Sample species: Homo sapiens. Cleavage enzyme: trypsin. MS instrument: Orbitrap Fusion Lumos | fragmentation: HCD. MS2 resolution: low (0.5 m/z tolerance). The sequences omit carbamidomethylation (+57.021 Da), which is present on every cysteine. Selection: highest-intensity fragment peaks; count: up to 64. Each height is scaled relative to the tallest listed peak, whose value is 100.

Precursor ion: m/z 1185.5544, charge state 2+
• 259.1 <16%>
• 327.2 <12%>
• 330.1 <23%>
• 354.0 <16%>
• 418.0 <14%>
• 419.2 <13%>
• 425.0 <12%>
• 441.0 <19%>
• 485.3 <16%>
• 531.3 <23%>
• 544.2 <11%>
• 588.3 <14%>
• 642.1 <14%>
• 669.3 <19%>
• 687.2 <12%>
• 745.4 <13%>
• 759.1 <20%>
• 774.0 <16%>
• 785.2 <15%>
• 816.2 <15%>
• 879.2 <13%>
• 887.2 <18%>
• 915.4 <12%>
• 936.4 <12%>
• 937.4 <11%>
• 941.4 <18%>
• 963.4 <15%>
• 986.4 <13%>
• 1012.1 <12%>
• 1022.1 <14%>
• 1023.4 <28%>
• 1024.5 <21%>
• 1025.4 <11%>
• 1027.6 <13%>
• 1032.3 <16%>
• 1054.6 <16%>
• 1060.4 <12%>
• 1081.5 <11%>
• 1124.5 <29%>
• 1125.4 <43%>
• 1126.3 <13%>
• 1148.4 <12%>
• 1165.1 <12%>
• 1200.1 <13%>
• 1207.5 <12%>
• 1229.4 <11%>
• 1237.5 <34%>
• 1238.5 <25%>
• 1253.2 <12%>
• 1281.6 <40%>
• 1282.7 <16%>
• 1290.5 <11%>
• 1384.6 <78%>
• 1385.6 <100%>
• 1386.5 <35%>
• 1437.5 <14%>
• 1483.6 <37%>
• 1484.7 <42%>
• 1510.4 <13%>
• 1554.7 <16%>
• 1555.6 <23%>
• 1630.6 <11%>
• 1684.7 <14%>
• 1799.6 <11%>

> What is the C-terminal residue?
Arginine, written R.

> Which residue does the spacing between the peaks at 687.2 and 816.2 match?
The gap amounts to 129.0; the matching residue is glutamate (E) at residue mass 129.0.

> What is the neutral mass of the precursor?
Applying (m/z − 1.00728) × 2 yields 2369.094 Da.

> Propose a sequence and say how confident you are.
EAEELDEAVFLTSFEEINER, firm, 99%

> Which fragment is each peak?
1384.6 (y11) | 1484.7 (y12 13C) | 1483.6 (y12) | 1237.5 (y10) | 1124.5 (y9) | 1023.4 (y8) | 1238.5 (y10 13C) | 330.1 (b3) | 531.3 (y4) | 1024.5 (y8 13C) | 669.3 (b6-H2O) | 441.0 (b4-H2O) | 887.2 (b8) | 1554.7 (y13) | 816.2 (b7) | 418.0 (y3) | 986.4 (b9) | 936.4 (y7) | 687.2 (b6) | 1012.1 (y17-H2O^2) | 544.2 (a5)

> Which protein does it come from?
Cardiomyopathy-associated protein 5 (CMYA5, Q8N3K9), residues 3645 to 3664.

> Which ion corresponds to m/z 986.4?
The identity of the m/z 986.4 peak is b9: the first 9 residues (EAEELDEAV), charge 1+.

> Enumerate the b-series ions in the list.
b3, b6, b7, b8 and b9.